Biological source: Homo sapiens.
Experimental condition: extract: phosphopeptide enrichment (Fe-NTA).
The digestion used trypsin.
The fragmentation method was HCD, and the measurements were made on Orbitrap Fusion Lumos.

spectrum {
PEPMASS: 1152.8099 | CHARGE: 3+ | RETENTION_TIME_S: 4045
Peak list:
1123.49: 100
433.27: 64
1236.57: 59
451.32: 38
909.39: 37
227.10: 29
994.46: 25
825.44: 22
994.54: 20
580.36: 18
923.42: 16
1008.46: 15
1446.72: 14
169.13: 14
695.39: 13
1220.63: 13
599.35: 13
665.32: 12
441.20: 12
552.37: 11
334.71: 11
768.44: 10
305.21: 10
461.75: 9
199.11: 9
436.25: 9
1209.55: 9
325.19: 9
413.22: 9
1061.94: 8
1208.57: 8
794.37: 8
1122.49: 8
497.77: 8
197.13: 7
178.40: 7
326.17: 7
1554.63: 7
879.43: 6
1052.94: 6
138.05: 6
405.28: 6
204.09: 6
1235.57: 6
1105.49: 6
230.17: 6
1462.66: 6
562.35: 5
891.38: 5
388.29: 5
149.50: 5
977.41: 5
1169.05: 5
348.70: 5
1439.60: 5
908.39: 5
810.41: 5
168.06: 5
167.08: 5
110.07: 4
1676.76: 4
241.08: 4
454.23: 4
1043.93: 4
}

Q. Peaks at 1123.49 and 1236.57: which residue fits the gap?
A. Observed difference: 113.08. Matching residue: leucine or isoleucine (L/I). Residue mass: 113.08.

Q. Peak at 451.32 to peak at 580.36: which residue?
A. Measured gap 129.04 versus residue mass 129.04: a match to glutamate (E).

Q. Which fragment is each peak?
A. 451.32 -> y1, 580.36 -> y2, 695.39 -> y3, 810.41 -> y4, 977.41 -> y5, 436.25 -> b1, 665.32 -> b4, 794.37 -> b5, 909.39 -> b6, 1008.46 -> b7, 1123.49 -> b8, 1236.57 -> b9, 1462.66 -> b11, 1676.76 -> b13, 562.35 -> y2-H2O, 879.43 -> y5-H3PO4, 994.46 -> y6-H3PO4, 1209.55 -> y8-H3PO4, 1439.60 -> y10-H3PO4, 1554.63 -> y11-H3PO4, 1061.94 -> y17-H3PO4^2, 891.38 -> b6-H2O, 1208.57 -> a9, 199.11 -> internal PE-CO, 227.10 -> internal PE, 326.17 -> internal DLP, 441.20 -> internal PEVD, 305.21 -> cleaved tag

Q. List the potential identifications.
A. [TMTpro]-MGGDEDVDLPEVDGADDDSQDS[Phospho]DDEK[TMTpro] 99%

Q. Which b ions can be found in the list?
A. b1, b4, b5, b6, b7, b8, b9, b11 and b13.

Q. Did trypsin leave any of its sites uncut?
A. No.

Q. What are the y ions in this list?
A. y1, y2, y3, y4 and y5.